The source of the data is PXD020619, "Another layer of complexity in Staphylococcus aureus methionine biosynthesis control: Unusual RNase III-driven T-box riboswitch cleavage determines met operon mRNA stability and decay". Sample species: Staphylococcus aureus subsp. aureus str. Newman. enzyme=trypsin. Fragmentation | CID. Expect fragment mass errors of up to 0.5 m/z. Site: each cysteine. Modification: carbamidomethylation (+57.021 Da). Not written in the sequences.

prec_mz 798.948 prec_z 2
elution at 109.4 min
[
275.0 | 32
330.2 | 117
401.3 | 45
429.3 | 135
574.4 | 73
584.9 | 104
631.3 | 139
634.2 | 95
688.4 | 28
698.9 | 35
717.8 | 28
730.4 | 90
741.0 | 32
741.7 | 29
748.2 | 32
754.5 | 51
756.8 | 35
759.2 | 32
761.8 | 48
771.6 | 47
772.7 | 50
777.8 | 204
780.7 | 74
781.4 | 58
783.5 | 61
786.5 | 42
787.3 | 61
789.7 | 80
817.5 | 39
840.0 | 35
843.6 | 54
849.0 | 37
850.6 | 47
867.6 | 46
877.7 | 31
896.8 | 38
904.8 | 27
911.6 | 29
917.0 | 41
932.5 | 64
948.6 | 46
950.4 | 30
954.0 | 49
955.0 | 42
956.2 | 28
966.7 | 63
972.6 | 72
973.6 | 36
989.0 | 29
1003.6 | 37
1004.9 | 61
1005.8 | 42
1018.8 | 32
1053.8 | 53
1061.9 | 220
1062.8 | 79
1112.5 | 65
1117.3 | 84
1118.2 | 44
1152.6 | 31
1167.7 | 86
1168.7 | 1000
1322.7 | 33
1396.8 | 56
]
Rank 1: TVEVPVQ[+0.9840]LVGEAVGAK
How sure: 0.99
Formula: C71H121N17O24; Share of listed intensity explained: 50%; Cleavages seen: 10 of 15; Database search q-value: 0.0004; From protein: Large ribosomal subunit protein bL25 (rplY, Q99WA2); Observed mass: 1595.881 Da
Peak annotations:
[
275.0 | 32 "none"
330.2 | 117 "b3"
401.3 | 45 "a4"
429.3 | 135 "b4"
574.4 | 73 "y6"
584.9 | 104 "y12^2"
631.3 | 139 "y7"
634.2 | 95 "y13^2"
688.4 | 28 "none"
698.9 | 35 "y14^2"
717.8 | 28 "none"
730.4 | 90 "y8"
741.0 | 32 "none"
741.7 | 29 "none"
748.2 | 32 "none"
754.5 | 51 "b7"
756.8 | 35 "none"
759.2 | 32 "none"
761.8 | 48 "none"
771.6 | 47 "none"
772.7 | 50 "none"
777.8 | 204 "none"
780.7 | 74 "none"
781.4 | 58 "none"
783.5 | 61 "none"
786.5 | 42 "none"
787.3 | 61 "none"
789.7 | 80 "none"
817.5 | 39 "none"
840.0 | 35 "none"
843.6 | 54 "y9"
849.0 | 37 "none"
850.6 | 47 "none"
867.6 | 46 "b8"
877.7 | 31 "none"
896.8 | 38 "none"
904.8 | 27 "none"
911.6 | 29 "none"
917.0 | 41 "none"
932.5 | 64 "none"
948.6 | 46 "b9-H2O"
950.4 | 30 "none"
954.0 | 49 "none"
955.0 | 42 "none"
956.2 | 28 "none"
966.7 | 63 "b9"
972.6 | 72 "y10"
973.6 | 36 "y10+i"
989.0 | 29 "none"
1003.6 | 37 "none"
1004.9 | 61 "none"
1005.8 | 42 "none"
1018.8 | 32 "none"
1053.8 | 53 "none"
1061.9 | 220 "none"
1062.8 | 79 "none"
1112.5 | 65 "none"
1117.3 | 84 "none"
1118.2 | 44 "none"
1152.6 | 31 "b11"
1167.7 | 86 "none"
1168.7 | 1000 "y12"
1322.7 | 33 "b13"
1396.8 | 56 "y14"
]